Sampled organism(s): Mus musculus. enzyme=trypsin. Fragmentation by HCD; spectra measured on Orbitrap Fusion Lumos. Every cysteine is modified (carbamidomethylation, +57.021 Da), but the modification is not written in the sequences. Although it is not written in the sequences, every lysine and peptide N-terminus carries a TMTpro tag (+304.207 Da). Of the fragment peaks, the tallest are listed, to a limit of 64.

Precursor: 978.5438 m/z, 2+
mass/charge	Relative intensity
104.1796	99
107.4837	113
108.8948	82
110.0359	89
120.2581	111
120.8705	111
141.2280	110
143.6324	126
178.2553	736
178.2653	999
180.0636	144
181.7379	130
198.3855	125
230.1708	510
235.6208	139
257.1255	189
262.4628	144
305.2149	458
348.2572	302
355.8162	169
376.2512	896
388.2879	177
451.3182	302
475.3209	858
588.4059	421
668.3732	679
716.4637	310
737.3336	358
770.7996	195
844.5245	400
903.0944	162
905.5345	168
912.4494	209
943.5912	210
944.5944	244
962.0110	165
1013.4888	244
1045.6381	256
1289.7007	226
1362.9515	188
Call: AVLQQVTEDGCK
Confidence in the match: 99%
Molecular formula: C71[13C]14H144N18[15N]4O27S; Mass error: +4.5 ppm; Cleavages seen: 9 of 11; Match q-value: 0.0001; Protein match: Probable arginine--tRNA ligase, mitochondrial (Rars2, Q3U186)
Peak assignments:
* 257.1255 = internal QQ
* 305.2149 = whole tag
* 348.2572 = a1
* 376.2512 = b1
* 451.3182 = y1
* 475.3209 = b2
* 588.4059 = b3
* 668.3732 = y3
* 716.4637 = b4
* 844.5245 = b5
* 912.4494 = y5
* 943.5912 = b6
* 944.5944 = b6 iso1
* 1013.4888 = y6